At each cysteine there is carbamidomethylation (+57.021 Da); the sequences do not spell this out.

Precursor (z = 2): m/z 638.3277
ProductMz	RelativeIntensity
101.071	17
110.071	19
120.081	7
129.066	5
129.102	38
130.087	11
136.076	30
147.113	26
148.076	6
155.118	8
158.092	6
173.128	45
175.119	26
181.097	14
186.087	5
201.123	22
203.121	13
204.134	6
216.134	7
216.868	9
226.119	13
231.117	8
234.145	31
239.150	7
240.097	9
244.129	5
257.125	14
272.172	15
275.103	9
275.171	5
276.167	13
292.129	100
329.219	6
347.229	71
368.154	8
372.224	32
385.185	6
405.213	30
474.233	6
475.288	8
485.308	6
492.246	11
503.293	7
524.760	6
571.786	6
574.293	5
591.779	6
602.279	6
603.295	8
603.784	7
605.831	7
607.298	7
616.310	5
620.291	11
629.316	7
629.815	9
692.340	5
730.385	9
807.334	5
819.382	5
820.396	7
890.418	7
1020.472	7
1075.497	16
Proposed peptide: VRDLCEGIGTR
Estimated confidence: 0.90
Mods: only the fixed ones; Chemical formula: C51H90N18O18S; Cleavages seen: 4 of 10; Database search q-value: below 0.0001; Organism: Mus musculus; Observed mass: 1274.641 Da; Order not fixed by the main ion series: V1-R2, D3-E6, G7-G9
Peak annotations: 158.092 [y1-NH3], 175.119 [y1], 239.150 [b2-NH3], 276.167 [y2], 503.293 [y5], 629.316 [precursor-H2O(2+)], 629.815 [precursor-NH3(2+)], 1020.472 [y9]

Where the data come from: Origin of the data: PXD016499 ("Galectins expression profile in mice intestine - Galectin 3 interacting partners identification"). The analysed material came from Mus musculus. Experimental condition: strain: C57BL/6; material: jejunum enterocytes. Protease used: trypsin. Fragment ions were generated by HCD.